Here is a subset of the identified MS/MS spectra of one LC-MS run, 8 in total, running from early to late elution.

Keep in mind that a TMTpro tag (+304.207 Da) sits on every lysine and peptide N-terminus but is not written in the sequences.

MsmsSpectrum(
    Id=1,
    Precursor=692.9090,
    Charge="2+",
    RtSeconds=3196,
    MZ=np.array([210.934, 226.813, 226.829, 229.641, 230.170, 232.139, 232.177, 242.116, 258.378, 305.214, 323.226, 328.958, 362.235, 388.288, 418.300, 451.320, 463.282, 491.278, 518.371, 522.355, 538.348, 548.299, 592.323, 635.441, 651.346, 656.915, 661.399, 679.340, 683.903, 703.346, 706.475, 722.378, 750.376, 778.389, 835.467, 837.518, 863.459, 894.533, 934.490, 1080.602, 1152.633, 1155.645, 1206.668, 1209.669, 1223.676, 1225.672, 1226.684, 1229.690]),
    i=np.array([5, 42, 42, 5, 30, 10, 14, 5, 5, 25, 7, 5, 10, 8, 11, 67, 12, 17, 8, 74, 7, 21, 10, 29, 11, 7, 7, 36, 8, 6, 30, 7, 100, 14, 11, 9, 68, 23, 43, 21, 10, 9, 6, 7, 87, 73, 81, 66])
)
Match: GEGMAIAK
Est. probability: 0.99
Mass error: -0.5 ppm
Matched intensity: 50%
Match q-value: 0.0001
Residues whose order the peaks leave open: none
Labelled peaks:
ion	m/z
y1	451.32
y2	522.36
y3	635.44
y4	706.48
y5	837.52
y6	894.53
b1	362.24
b2	491.28
b3	548.30
b4	679.34
b5	750.38
b6	863.46
b7	934.49
a2	463.28
a4	651.35
a5	722.38
a6	835.47
prec-H2O^2	683.90
whole tag	305.21

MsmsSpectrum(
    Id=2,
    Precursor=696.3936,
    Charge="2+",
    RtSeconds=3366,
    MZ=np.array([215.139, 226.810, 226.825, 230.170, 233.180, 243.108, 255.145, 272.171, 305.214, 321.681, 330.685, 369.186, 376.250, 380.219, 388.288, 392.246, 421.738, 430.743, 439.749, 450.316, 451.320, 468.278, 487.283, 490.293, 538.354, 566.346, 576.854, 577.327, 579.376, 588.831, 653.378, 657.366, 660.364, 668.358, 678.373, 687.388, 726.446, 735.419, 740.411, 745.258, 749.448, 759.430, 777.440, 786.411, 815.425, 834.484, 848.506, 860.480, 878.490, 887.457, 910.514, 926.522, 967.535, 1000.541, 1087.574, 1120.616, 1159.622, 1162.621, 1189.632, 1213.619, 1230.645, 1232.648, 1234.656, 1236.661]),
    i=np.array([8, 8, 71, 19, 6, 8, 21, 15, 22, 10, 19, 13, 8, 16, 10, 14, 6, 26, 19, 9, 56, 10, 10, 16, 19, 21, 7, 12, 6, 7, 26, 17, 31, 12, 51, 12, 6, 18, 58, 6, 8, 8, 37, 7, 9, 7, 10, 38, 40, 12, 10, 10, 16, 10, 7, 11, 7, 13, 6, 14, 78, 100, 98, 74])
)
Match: SLTELTGNPR
Est. probability: 0.90
Mass error: -1.0 ppm
Matched intensity: 13%
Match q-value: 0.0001
Residues whose order the peaks leave open: T6-N8, P9-R10
Labelled peaks:
ion	m/z
y2	272.17
y6	657.37
y7	786.41
y8	887.46
y9	1000.54
b1	392.25
b4	735.42
b5	848.51
b8	1120.62
y2-NH3	255.15
y3-NH3	369.19
prec-H2O^2	687.39
whole tag	305.21

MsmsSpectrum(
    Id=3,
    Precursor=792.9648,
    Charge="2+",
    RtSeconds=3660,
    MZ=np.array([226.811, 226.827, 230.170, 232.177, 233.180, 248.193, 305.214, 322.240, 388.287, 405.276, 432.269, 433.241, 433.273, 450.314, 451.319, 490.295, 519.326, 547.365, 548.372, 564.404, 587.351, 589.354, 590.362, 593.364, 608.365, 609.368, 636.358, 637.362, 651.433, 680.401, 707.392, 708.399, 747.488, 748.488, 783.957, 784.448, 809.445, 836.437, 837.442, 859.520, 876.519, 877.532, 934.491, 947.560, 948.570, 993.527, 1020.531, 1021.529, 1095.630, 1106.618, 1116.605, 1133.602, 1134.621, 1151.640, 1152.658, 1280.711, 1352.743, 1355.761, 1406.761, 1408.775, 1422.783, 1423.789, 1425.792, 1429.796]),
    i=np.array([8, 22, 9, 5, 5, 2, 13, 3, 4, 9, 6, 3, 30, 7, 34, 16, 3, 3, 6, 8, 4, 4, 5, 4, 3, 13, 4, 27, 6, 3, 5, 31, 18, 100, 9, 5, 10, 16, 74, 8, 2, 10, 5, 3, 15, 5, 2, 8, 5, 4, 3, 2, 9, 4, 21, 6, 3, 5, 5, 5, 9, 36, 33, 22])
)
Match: QGFAEPSLK
Est. probability: 0.99
Mass error: -1.1 ppm
Matched intensity: 63%
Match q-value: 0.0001
Residues whose order the peaks leave open: none
Labelled peaks:
ion	m/z
y1	451.32
y2	564.40
y3	651.43
y4	748.49
y5	877.53
y6	948.57
y7	1095.63
y8	1152.66
b1	433.27
b2	490.30
b3	637.36
b4	708.40
b5	837.44
b6	934.49
b7	1021.53
b8	1134.62
y5-H2O	859.52
b8-H2O	1116.61
a1	405.28
a3	609.37
a4	680.40
a5	809.45
a7	993.53
a8	1106.62
prec-H2O^2	783.96
prec-NH3^2	784.45
whole tag	305.21

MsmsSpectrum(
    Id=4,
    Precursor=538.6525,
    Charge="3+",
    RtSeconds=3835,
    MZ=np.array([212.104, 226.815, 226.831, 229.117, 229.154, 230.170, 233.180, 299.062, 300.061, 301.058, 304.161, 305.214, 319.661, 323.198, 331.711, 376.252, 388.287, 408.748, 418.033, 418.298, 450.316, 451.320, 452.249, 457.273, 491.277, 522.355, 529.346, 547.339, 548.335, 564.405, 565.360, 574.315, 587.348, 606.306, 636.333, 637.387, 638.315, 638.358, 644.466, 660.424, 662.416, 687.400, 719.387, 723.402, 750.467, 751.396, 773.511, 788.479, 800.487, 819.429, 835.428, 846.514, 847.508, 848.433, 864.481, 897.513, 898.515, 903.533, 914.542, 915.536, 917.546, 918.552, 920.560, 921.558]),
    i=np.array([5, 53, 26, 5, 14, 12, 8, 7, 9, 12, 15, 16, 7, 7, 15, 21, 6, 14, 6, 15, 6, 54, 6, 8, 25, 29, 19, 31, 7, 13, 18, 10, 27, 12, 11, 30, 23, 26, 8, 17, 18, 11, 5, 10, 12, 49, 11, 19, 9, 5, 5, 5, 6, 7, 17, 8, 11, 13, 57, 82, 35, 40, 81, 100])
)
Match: M[Oxidation]GEIIIDAK
Est. probability: 0.98
Mass error: +0.1 ppm
Matched intensity: 22%
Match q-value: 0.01
Residues whose order the peaks leave open: G2-E3
Labelled peaks:
ion	m/z
y1	451.32
y2	522.36
y3	637.39
y4	750.47
b1	452.25
b3	638.32
b4	751.40
b5	864.48
b3-CH4SO	574.32
b4-CH4SO	687.40
b5-CH4SO	800.49
a4	723.40
whole tag	305.21

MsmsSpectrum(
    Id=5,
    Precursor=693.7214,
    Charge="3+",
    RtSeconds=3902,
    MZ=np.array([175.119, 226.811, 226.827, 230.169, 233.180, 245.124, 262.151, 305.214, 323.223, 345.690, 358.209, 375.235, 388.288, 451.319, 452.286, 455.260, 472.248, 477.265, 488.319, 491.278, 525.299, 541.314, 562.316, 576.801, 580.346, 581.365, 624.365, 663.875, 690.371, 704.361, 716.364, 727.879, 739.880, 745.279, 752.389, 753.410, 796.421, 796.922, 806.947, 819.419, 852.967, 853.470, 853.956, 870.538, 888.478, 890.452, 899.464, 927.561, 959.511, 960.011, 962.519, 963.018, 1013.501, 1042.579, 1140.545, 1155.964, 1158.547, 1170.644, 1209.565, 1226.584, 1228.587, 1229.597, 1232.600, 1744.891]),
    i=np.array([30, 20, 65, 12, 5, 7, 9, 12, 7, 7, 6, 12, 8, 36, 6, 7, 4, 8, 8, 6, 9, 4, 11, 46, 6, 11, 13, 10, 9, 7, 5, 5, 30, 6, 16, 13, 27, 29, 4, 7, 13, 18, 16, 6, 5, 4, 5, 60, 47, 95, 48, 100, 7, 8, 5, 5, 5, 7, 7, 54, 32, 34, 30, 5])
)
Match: YGVERQDGPTALILSR
Est. probability: 0.99
Mass error: -1.0 ppm
Matched intensity: 33%
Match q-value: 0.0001
Residues whose order the peaks leave open: Y1-G2, P9-T10
Labelled peaks:
ion	m/z
y1	175.12
y2	262.15
y3	375.24
y4	488.32
y8	870.54
y9	927.56
y10	1042.58
y11	1170.64
y12^2	663.88
b2	525.30
b3	624.37
b4	753.41
b5^2	455.26
b7^2	576.80
b10^2	704.36
b11^2	739.88
b12^2	796.42
b13^2	852.97
y2-NH3	245.12
y3-NH3	358.21
whole tag	305.21
b12^2 iso1	796.92
b13^2 iso1	853.47

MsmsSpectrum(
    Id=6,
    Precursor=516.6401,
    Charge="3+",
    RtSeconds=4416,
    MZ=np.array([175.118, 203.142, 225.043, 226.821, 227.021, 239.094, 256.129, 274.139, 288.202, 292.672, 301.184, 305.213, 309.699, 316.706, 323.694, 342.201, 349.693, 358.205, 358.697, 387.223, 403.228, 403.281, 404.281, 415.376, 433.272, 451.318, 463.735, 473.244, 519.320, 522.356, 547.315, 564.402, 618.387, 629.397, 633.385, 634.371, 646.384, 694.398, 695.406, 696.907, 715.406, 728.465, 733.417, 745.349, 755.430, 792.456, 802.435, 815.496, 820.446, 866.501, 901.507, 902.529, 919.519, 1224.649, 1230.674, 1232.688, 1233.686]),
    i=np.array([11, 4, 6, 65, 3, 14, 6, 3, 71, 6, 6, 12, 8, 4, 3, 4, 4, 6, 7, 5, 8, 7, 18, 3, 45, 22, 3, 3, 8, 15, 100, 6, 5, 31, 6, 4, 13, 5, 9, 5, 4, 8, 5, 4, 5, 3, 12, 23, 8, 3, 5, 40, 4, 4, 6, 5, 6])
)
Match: QNVSSVIIDLR
Est. probability: 0.99
Mass error: -1.2 ppm
Matched intensity: 62%
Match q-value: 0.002
Residues whose order the peaks leave open: none
Labelled peaks:
ion	m/z
y1	175.12
y2	288.20
y3	403.23
y5	629.40
y6	728.47
y7	815.50
y8	902.53
b1	433.27
b2	547.32
b3	646.38
b4	733.42
b5	820.45
b6	919.52
b4-H2O	715.41
b5-H2O	802.44
b6-H2O	901.51
a2	519.32
a3	618.39
a5	792.46
internal-VSS-H2O	256.13
internal-VSS	274.14
internal-IID	342.20
internal-SSVI	387.22
whole tag	305.21

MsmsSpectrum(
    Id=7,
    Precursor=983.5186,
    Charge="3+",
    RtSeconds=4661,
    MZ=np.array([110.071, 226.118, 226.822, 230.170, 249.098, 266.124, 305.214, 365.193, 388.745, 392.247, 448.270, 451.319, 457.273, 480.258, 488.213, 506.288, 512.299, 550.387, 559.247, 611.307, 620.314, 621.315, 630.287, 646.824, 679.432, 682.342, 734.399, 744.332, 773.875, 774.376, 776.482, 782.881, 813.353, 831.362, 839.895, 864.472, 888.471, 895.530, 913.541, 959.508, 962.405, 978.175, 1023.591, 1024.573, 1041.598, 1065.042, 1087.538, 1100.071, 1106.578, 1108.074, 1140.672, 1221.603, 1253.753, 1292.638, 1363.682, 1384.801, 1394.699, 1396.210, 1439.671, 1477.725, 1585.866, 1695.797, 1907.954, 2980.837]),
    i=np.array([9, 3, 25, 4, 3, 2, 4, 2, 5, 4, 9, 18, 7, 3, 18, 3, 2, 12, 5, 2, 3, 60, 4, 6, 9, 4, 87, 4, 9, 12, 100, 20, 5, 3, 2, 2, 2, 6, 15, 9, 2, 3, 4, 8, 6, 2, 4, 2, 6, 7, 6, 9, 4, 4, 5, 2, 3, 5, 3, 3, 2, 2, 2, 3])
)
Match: SNDIPGAFDAANSMLVQHPEVK
Est. probability: 0.99
Mass error: -0.6 ppm
Matched intensity: 77%
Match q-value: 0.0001
Residues whose order the peaks leave open: P5-G6
Labelled peaks:
ion	m/z
y1	451.32
y2	550.39
y3	679.43
y4	776.48
y4^2	388.75
y5	913.54
y5^2	457.27
y6	1041.60
y7	1140.67
y8	1253.75
y9	1384.80
y11	1585.87
y13^2	864.47
y18^2	1108.07
b1	392.25
b2	506.29
b3	621.32
b4	734.40
b6	888.47
b7	959.51
b8	1106.58
b9	1221.60
b10	1292.64
b11	1363.68
b12	1477.73
b14	1695.80
b16	1907.95
y5-H2O	895.53
y5-H2O^2	448.27
y6-H2O	1023.59
y6-NH3	1024.57
y6-H2O^2	512.30
internal-PGA	226.12
internal-QH	266.12
internal-VQH	365.19
internal-PGAFD	488.21
internal-PGAFDA	559.25
imm. H	110.07
whole tag	305.21

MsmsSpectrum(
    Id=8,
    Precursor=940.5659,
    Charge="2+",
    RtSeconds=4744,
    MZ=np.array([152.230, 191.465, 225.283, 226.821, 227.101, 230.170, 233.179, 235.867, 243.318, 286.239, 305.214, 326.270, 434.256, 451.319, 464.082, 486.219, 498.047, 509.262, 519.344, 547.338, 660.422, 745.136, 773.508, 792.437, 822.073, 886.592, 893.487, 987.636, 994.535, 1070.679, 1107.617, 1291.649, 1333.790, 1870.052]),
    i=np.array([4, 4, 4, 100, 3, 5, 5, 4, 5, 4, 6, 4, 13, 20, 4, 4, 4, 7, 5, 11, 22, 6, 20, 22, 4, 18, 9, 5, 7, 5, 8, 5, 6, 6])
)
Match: EILIITTPEDK
Est. probability: 0.99
Mass error: +0.5 ppm
Matched intensity: 50%
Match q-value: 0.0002
Residues whose order the peaks leave open: P8-D10
Labelled peaks:
ion	m/z
y1	451.32
y4	792.44
y5	893.49
y6	994.54
y7	1107.62
y9	1333.79
b1	434.26
b2	547.34
b3	660.42
b4	773.51
b5	886.59
b6	987.64
b7-H2O	1070.68
a2	519.34
internal-PE	227.10
whole tag	305.21

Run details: Proteins were cut into peptides with trypsin. The instrument was Orbitrap Fusion Lumos.